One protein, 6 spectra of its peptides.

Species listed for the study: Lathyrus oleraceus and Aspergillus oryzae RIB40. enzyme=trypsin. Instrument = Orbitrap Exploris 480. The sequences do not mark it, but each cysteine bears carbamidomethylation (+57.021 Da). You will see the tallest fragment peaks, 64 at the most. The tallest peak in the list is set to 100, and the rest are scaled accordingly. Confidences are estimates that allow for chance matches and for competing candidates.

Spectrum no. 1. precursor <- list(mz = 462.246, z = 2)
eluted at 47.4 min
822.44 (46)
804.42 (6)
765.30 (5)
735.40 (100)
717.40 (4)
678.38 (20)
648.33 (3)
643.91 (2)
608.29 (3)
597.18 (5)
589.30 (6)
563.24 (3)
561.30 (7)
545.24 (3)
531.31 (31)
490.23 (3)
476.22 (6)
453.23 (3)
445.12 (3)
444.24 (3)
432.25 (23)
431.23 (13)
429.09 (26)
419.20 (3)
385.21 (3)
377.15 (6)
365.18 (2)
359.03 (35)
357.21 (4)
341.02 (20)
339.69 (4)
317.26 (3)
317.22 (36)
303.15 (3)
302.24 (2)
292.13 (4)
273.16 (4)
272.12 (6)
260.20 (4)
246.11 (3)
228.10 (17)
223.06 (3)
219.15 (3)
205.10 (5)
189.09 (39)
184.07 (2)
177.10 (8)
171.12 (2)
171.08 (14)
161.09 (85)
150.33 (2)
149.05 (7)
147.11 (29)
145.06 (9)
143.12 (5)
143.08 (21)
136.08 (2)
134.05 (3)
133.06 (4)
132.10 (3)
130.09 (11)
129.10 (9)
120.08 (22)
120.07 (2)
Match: TSGFVDGIK, 0.99
Fragment annotation: 147.11 -> y1; 260.20 -> y2; 317.22 -> y3; 432.25 -> y4; 531.31 -> y5; 678.38 -> y6; 339.69 -> y6^2; 735.40 -> y7; 822.44 -> y8; 189.09 -> b2; 246.11 -> b3; 129.10 -> y1-18; 130.09 -> y1-17; 717.40 -> y7-18; 804.42 -> y8-18; 171.08 -> b2-18; 228.10 -> b3-18; 161.09 -> a2; 143.12 -> internal-GI-28; 145.06 -> internal-SG; 171.12 -> internal-GI; 177.10 -> internal-GF-28; 205.10 -> internal-GF; 272.12 -> internal-VDG; 292.13 -> internal-SGF; 385.21 -> internal-VDGI; 120.08 -> F immonium

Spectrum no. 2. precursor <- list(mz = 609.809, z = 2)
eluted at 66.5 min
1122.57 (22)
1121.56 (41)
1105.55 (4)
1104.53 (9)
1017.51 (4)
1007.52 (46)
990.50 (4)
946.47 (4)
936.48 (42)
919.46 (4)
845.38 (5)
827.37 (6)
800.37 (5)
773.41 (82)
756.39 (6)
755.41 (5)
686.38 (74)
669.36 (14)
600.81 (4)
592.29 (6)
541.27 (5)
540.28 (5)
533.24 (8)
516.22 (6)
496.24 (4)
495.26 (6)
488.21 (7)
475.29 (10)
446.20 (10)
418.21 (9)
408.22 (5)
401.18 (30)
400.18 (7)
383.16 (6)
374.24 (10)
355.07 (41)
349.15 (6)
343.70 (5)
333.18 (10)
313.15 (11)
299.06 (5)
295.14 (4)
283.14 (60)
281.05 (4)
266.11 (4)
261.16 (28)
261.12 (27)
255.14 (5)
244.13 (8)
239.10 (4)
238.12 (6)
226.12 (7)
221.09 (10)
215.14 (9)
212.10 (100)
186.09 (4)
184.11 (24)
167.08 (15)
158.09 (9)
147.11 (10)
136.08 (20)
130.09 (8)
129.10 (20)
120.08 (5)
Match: PNAYSPNTLNK, 0.99
Fragment annotation: 147.11 -> y1; 261.16 -> y2; 374.24 -> y3; 475.29 -> y4; 686.38 -> y6; 343.70 -> y6^2; 773.41 -> y7; 936.48 -> y8; 1007.52 -> y9; 1121.56 -> y10; 212.10 -> b2; 283.14 -> b3; 446.20 -> b4; 533.24 -> b5; 845.38 -> b8; 129.10 -> y1-18; 130.09 -> y1-17; 244.13 -> y2-17; 669.36 -> y6-17; 755.41 -> y7-18; 756.39 -> y7-17; 919.46 -> y8-17; 495.26 -> y9-18^2; 1104.53 -> y10-17; 266.11 -> b3-17; 827.37 -> b8-18; 184.11 -> a2; 255.14 -> a3; 418.21 -> a4; 600.81 -> p-18^2; 158.09 -> internal-NA-28; 186.09 -> internal-NA; 215.14 -> internal-TL; 313.15 -> internal-PNT; 349.15 -> internal-NAY; 400.18 -> internal-SPNT; 540.28 -> internal-PNTLN; 136.08 -> Y immonium

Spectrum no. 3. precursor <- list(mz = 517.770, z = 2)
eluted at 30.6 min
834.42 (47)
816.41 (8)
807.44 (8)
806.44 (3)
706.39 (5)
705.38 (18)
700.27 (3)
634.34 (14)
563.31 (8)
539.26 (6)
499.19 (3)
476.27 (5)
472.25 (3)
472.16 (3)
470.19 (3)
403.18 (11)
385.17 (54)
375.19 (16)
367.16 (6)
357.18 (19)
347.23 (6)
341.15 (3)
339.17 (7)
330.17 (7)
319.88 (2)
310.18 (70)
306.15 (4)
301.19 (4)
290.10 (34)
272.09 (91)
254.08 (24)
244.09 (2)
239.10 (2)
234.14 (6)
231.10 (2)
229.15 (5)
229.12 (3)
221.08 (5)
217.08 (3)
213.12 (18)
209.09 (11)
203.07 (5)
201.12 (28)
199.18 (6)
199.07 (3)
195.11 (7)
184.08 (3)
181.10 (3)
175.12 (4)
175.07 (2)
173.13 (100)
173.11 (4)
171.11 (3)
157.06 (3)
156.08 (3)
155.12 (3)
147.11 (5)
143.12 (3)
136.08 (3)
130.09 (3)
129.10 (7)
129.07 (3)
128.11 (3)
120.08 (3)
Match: SIEAASELSK, 0.99
Fragment annotation: 147.11 -> y1; 234.14 -> y2; 347.23 -> y3; 476.27 -> y4; 563.31 -> y5; 634.34 -> y6; 705.38 -> y7; 834.42 -> y8; 201.12 -> b2; 330.17 -> b3; 472.25 -> b5; 129.10 -> y1-18; 130.09 -> y1-17; 816.41 -> y8-18; 173.13 -> a2

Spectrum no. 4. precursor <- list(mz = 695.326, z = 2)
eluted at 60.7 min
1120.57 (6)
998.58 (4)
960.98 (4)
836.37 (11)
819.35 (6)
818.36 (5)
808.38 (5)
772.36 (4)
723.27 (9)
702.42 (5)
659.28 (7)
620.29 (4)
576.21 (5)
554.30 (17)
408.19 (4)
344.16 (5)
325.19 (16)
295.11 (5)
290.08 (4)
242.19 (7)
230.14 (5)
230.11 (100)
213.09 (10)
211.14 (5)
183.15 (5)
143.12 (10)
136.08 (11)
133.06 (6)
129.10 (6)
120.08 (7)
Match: DGAGQM[Oxidation]FIPLNPN, 0.99
Fragment annotation: 133.06 -> y1; 230.11 -> y2; 344.16 -> y3; 554.30 -> y5; 576.21 -> b6; 723.27 -> b7; 836.37 -> b8; 213.09 -> y2-17; 818.36 -> b8-18; 819.35 -> b8-17; 183.15 -> internal-IP-28; 211.14 -> internal-IP; 295.11 -> internal-M[Oxidation]F; 325.19 -> internal-PLN; 408.19 -> internal-M[Oxidation]FI; 120.08 -> F immonium

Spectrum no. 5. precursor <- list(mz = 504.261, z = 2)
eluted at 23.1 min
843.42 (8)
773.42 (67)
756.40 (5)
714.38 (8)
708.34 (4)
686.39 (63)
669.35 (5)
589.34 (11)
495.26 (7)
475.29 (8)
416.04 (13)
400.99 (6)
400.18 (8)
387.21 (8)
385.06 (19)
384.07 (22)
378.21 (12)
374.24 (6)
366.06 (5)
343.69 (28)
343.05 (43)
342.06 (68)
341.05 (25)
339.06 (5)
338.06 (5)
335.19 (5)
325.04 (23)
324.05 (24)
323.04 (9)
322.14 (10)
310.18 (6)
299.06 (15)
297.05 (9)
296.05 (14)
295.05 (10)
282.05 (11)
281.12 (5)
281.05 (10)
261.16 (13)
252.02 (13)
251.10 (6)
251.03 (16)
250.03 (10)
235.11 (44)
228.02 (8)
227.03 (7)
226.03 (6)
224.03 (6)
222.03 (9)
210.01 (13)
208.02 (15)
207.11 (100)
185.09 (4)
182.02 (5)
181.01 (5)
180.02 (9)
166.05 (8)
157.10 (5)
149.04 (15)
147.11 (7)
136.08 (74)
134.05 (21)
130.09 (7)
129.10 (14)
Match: AYSPNTLNK, 0.99
Fragment annotation: 147.11 -> y1; 261.16 -> y2; 374.24 -> y3; 475.29 -> y4; 589.34 -> y5; 686.39 -> y6; 343.69 -> y6^2; 773.42 -> y7; 387.21 -> y7^2; 235.11 -> b2; 322.14 -> b3; 129.10 -> y1-18; 130.09 -> y1-17; 669.35 -> y6-17; 335.19 -> y6-17^2; 756.40 -> y7-17; 378.21 -> y7-18^2; 207.11 -> a2; 495.26 -> p-18^2; 157.10 -> internal-SP-28; 185.09 -> internal-SP; 251.10 -> internal-YS; 400.18 -> internal-SPNT; 136.08 -> Y immonium

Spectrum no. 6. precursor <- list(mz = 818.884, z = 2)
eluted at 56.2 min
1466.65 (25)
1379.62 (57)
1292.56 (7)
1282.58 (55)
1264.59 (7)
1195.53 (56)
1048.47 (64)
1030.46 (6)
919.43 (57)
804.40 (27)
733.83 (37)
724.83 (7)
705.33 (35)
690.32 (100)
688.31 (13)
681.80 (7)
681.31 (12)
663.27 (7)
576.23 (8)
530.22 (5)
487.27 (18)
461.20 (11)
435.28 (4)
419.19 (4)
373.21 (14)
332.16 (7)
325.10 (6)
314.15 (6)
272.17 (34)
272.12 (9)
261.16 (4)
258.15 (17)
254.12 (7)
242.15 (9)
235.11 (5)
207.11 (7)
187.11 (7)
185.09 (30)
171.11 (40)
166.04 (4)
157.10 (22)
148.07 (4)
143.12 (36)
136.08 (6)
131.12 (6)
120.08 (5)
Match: AVSPSFEDVW[Dioxidation]SQPR, 0.90
Fragment annotation: 272.17 -> y2; 487.27 -> y4; 705.33 -> y5; 804.40 -> y6; 919.43 -> y7; 1048.47 -> y8; 1195.53 -> y9; 1282.58 -> y10; 1379.62 -> y11; 690.32 -> y11^2; 1466.65 -> y12; 733.83 -> y12^2; 171.11 -> b2; 258.15 -> b3; 688.31 -> y5-17; 1030.46 -> y8-18; 681.31 -> y11-18^2; 681.80 -> y11-17^2; 724.83 -> y12-18^2; 143.12 -> a2; 157.10 -> internal-SP-28; 185.09 -> internal-SP; 187.11 -> internal-VS; 207.11 -> internal-SF-28; 235.11 -> internal-SF; 254.12 -> internal-SPS-18; 272.12 -> internal-SPS; 314.15 -> internal-PSF-18; 332.16 -> internal-PSF; 461.20 -> internal-PSFE; 576.23 -> internal-PSFED; 120.08 -> F immonium

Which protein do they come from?
Catalase B (catB, Q877A8, Aspergillus oryzae).

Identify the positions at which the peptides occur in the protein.
DGAGQMFIPLNPN (419-431), PNAYSPNTLNK (430-440), AYSPNTLNK (432-440), AVSPSFEDVWSQPR (469-482), SIEAASELSK (581-590), TSGFVDGIK (701-709).

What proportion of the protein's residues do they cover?
Coverage = 55/725 residues = 8%.